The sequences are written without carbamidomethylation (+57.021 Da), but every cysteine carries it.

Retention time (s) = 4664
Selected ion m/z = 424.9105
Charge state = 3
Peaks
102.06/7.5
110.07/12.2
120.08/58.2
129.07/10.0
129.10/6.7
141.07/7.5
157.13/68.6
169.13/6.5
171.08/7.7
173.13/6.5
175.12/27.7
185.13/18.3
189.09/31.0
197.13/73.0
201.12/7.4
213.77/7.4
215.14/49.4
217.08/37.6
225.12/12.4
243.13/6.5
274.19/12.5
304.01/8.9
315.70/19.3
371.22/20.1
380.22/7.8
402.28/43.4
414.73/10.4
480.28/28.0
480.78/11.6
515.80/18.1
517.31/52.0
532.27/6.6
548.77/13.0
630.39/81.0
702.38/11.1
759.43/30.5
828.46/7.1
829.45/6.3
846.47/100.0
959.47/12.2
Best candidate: ELALSELDKVR
Confidence in the match: 0.99
Mods: none
Molecular formula: C55H97N15O19
Precursor error: +0.9 ppm
Protein: Isoleucine--tRNA ligase (ileS, A0AAI8MPZ0)
Location: 434-444
Observed mass: 1271.710 Da
Interpreted peaks: 102.06 is a1, 157.13 is internal LA-CO, 173.13 is internal LS-CO, 175.12 is y1, 185.13 is internal LA, 189.09 is internal SE-CO, 201.12 is internal LS, 215.14 is a2, 217.08 is internal SE, 225.12 is b2-H2O, 243.13 is b2, 274.19 is y2, 315.70 is y5(2+), 371.22 is y6-H2O(2+), 380.22 is y6(2+), 402.28 is y3, 414.73 is y7-H2O(2+), 480.28 is y8(2+), 515.80 is y9(2+), 517.31 is y4, 630.39 is y5, 759.43 is y6, 828.46 is y7-H2O, 829.45 is y7-NH3, 846.47 is y7

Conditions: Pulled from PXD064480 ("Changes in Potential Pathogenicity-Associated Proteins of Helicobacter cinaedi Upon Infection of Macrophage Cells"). The sample was obtained from Helicobacter cinaedi CCUG 18818 = ATCC BAA-847. Bacterial cells lysed in SDS/urea, reduced with DTT, alkylated with iodoacetamide, trypsin digested, StageTip desalted; nanoLC on 50 cm C18 column, Q Exactive HF-X DDA top-15 HCD; Mascot and X! Tandem search. Sample details: strain: ATCC BAA-847. The protein sample was treated with trypsin for digestion.